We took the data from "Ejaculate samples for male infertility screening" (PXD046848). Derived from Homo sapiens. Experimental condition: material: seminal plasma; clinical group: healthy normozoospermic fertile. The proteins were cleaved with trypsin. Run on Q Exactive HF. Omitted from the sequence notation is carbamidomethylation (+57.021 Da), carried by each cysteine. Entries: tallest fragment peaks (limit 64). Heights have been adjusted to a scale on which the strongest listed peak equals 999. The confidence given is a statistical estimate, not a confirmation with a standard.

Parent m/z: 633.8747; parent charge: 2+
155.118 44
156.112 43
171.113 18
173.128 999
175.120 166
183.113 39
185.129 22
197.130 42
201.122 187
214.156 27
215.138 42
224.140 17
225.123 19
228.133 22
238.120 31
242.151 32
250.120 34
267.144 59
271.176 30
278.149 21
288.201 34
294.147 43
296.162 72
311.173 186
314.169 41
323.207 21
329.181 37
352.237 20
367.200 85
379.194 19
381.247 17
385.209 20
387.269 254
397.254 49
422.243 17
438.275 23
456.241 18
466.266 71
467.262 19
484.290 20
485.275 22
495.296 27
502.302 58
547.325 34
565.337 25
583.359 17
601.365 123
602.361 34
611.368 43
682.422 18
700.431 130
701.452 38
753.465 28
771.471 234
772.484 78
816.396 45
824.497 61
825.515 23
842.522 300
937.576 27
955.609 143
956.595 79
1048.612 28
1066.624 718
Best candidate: TVQ[-17.0265]IAAVVDVIR - likely
Precursor neutral mass: 1265.735 Da
Fragment annotation:
m/z 173.128: a2
m/z 1066.624: y10
m/z 842.522: y8
m/z 387.269: y3
m/z 771.471: y7
m/z 201.122: b2
m/z 175.120: y1
m/z 955.609: y9
m/z 700.431: y6
m/z 601.365: y5
m/z 367.200: internal Q[-17.0265]IAA
m/z 296.162: internal Q[-17.0265]IA
m/z 824.497: y8-H2O
m/z 502.302: y4
m/z 294.147: b3-H2O
m/z 197.130: internal Q[-17.0265]I-CO
m/z 314.169: internal VVD
m/z 183.113: b2-H2O
m/z 288.201: y2
m/z 242.151: internal AAV
m/z 271.176: y2-NH3
m/z 1048.612: y10-H2O
m/z 753.465: y7-H2O
m/z 937.576: y9-H2O
m/z 185.129: internal IA
m/z 485.275: y4-NH3
m/z 385.209: internal AVVD
m/z 484.290: y4-H2O
m/z 225.123: internal Q[-17.0265]I
m/z 171.113: internal AV
m/z 682.422: y6-H2O
m/z 583.359: y11²⁺